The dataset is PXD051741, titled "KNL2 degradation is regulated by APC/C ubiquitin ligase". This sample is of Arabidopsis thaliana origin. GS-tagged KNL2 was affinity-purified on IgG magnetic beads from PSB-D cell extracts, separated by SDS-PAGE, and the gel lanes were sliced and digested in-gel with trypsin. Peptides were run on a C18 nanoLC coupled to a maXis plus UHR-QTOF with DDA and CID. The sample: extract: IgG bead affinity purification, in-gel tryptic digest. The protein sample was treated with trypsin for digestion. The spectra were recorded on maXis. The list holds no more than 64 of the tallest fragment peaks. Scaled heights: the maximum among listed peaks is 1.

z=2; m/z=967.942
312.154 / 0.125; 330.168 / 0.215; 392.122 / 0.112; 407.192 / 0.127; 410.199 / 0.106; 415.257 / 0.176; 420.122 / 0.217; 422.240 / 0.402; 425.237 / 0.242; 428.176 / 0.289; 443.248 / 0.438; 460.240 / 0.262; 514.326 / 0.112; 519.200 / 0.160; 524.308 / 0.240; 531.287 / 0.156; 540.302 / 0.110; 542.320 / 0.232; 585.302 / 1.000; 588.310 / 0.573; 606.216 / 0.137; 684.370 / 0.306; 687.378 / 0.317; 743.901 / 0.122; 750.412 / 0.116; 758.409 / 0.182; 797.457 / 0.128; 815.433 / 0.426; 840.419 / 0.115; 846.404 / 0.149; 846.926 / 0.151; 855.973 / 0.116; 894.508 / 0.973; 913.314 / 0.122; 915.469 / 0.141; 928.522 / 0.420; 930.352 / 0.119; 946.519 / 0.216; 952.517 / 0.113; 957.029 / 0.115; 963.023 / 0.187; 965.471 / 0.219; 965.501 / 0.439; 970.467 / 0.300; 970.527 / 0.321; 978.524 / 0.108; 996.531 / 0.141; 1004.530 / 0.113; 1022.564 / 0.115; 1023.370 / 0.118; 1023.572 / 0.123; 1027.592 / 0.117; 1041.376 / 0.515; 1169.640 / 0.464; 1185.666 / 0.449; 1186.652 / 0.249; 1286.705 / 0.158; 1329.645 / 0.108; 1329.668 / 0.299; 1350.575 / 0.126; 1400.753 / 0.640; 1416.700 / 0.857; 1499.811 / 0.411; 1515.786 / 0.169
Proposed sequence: SDGC(cam)VSC(cam)FQPIVYFQK, probability 99%
Theoretical neutral mass: 1933.8703 Da | Share of listed intensity explained: 36% | Cleavages seen: 10 of 15 | Residues whose order the peaks leave open: S1-C4, F14-K16
Peak annotations:
422.240,y3+
585.302,y4+
684.370,y5+
797.457,y6+
894.508,y7+
1022.564,y8+
1169.640,y9+
1329.668,y10+
1416.700,y11+
420.122,b4+
606.216,b6+
913.314,b8+
1041.376,b9+
1350.575,b12+
1023.370,b9-H2O+
392.122,a4+
1023.572,y8+ iso1